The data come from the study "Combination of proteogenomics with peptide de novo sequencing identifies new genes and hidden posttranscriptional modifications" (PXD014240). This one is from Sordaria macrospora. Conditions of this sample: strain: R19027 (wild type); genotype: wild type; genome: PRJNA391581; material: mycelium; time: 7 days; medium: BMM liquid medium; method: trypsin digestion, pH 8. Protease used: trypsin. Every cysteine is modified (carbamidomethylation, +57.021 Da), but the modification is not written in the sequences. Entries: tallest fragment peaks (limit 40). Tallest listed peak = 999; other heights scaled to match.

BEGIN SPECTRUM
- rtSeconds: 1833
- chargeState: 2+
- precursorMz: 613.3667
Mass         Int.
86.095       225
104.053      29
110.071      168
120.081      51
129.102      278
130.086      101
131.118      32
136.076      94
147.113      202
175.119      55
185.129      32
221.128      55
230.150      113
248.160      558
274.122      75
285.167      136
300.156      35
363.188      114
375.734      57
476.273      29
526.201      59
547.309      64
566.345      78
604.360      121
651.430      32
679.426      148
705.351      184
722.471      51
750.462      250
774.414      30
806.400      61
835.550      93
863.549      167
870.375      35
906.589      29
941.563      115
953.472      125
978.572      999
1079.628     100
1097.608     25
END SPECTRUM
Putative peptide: AGRPIAIALDTK
Match confidence: 0.99
Elemental formula: C54H96N16O16 | Calculated monoisotopic mass: 1224.7190 Da | Share of listed intensity explained: 79% | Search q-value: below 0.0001 | Organism: Sordaria macrospora | Precursor neutral mass: 1224.719 Da | Order not fixed by the main ion series: A1-R3, P4-A6
What each peak is: imm(L/I) at 86.095 | y1-H2O at 129.102 | y1-NH3 at 130.086 | y1 at 147.113 | IA internal at 185.129 | y2-H2O at 230.150 | y2 at 248.160 | b3 at 285.167 | ALD internal at 300.156 | y3 at 363.188 | b8(2+) at 375.734 | y4 at 476.273 | y5 at 547.309 | b6 at 566.345 | parent-H2O(2+) at 604.360 | a7 at 651.430 | b7 at 679.426 | a8 at 722.471 | b8 at 750.462 | a9 at 835.550 | b9 at 863.549 | y9 at 941.563 | b10 at 978.572 | b11 at 1079.628